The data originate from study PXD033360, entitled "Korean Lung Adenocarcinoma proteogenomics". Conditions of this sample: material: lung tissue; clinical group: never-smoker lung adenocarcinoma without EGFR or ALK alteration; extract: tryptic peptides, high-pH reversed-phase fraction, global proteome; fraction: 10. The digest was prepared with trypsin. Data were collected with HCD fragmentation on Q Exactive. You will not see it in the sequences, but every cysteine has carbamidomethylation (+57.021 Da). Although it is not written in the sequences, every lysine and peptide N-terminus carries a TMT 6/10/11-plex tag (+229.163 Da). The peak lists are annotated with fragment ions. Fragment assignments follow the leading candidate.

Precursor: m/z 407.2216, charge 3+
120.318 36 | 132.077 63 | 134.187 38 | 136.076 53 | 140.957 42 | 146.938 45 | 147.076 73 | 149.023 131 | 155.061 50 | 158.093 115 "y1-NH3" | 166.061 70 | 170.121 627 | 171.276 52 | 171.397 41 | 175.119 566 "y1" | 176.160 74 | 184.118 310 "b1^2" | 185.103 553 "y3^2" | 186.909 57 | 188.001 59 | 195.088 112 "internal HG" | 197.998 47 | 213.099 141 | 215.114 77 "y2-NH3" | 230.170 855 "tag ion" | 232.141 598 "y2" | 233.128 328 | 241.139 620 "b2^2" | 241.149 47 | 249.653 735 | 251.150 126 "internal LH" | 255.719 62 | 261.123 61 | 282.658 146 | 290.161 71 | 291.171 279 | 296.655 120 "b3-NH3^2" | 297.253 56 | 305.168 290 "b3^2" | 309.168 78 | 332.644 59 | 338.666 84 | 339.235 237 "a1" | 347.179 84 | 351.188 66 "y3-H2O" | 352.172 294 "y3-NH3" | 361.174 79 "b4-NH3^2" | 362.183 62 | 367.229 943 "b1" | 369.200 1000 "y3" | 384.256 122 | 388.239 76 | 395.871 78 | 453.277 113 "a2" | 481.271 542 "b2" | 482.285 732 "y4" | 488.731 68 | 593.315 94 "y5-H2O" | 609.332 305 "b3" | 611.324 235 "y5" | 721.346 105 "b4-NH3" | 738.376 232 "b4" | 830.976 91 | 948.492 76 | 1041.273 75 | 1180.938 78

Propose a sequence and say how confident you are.
HNQELHGR, secure

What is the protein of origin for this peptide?
TRIO and F-actin-binding protein (TRIOBP, Q9H2D6), residues 2243 to 2250.

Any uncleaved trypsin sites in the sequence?
Missed sites: 0.

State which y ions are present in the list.
y1, y2, y3, y4 and y5.